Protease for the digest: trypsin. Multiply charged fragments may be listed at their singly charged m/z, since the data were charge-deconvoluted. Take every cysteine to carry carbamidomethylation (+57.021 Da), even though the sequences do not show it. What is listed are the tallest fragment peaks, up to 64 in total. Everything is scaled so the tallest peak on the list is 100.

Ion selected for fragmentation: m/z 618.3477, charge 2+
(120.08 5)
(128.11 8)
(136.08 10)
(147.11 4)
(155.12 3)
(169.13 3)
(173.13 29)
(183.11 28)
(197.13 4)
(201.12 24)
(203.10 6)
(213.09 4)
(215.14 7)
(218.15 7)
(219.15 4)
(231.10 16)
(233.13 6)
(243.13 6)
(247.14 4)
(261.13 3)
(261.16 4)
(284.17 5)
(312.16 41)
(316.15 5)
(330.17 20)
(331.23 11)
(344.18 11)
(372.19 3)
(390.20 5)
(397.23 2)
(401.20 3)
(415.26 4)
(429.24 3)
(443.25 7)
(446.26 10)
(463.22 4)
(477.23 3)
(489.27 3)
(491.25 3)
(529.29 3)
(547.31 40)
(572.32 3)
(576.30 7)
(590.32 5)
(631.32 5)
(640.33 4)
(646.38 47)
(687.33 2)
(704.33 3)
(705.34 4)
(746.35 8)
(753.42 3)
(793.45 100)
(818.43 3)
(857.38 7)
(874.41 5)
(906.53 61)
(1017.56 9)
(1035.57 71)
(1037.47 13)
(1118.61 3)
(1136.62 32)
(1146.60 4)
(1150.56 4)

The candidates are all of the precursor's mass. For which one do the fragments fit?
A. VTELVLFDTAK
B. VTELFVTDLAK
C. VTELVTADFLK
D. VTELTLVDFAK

B, peptide VTELFVTDLAK. Match counts for b and y ions: 10 for A, 15 for B, 9 for C and 10 for D.

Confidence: 0.99
Peak assignments: 120.08 -> immonium F | 147.11 -> y1 | 173.13 -> a2 | 183.11 -> b2-H2O | 201.12 -> b2 | 203.10 -> TE-CO internal | 213.09 -> TE-H2O internal | 215.14 -> EL-CO internal | 218.15 -> y2 | 219.15 -> FV-CO internal | 231.10 -> TE internal | 243.13 -> EL internal | 247.14 -> FV internal | 261.16 -> LF internal | 312.16 -> b3-H2O | 316.15 -> VTD internal | 330.17 -> b3 | 331.23 -> y3 | 344.18 -> TEL internal | 372.19 -> ELF-H2O internal | 390.20 -> ELF internal | 397.23 -> y7++ | 415.26 -> a4 | 443.25 -> b4 | 446.26 -> y4 | 463.22 -> FVTD internal | 489.27 -> ELFV internal | 491.25 -> TELF internal | 529.29 -> y5-H2O | 547.31 -> y5 | 590.32 -> b5 | 646.38 -> y6 | 793.45 -> y7 | 906.53 -> y8 | 1017.56 -> y9-H2O | 1035.57 -> y9 | 1118.61 -> y10-H2O | 1136.62 -> y10